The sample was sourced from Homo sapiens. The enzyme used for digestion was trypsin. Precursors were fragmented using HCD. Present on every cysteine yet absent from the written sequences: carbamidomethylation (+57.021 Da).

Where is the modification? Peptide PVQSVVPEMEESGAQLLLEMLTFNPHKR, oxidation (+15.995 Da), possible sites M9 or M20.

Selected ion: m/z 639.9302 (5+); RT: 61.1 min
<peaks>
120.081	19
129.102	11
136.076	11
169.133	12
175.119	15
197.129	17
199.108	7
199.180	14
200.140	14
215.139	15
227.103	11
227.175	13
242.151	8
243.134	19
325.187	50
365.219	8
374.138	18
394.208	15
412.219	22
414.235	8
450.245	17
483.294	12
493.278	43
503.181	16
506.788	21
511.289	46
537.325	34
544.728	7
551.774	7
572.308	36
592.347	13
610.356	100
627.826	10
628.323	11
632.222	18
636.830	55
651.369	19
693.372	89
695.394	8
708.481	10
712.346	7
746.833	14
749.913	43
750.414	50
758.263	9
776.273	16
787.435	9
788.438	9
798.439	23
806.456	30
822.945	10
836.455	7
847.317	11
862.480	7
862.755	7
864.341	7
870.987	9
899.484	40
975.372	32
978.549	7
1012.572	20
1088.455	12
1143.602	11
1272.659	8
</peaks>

M9, not M20, is consistent with y(10)++ at 636.830, y(11)++ at 693.372 and y(12)++ at 749.913. Localized to M9: PVQSVVPEM(ox)EESGAQLLLEMLTFNPHKR.

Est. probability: 99%
Labelled peaks: y(1) (175.119), y(4) (537.325), y(5) (651.369), y(6) (798.439), y(7) (899.484), y(7)++ (450.245), y(8) (1012.572), y(8)++ (506.788), y(9) (1143.602), y(9)++ (572.308), y(10) (1272.659), y(10)++ (636.830), y(11)++ (693.372), y(12)++ (749.913), y(13)++ (806.456), y(22)+++ (862.755), b(2) (197.129), b(3) (325.187), b(4) (412.219), b(5) (511.289), b(6) (610.356), b(8) (836.455), y(10)-H2O++ (627.826), y(10)-NH3++ (628.323), b(4)-H2O (394.208), b(5)-H2O (493.278), b(6)-H2O (592.347), a(2) (169.133), a(5) (483.294), int PE-CO (199.108), int LL-CO (199.180), int LT (215.139), int PE (227.103), int LL (227.175), int QL (242.151), int LE (243.134), int PEM(ox) (374.138), int VQSV (414.235), int PEM(ox)E (503.181), int PEM(ox)EE (632.222), F immonium (120.081), y(12)++ M+1 (750.414)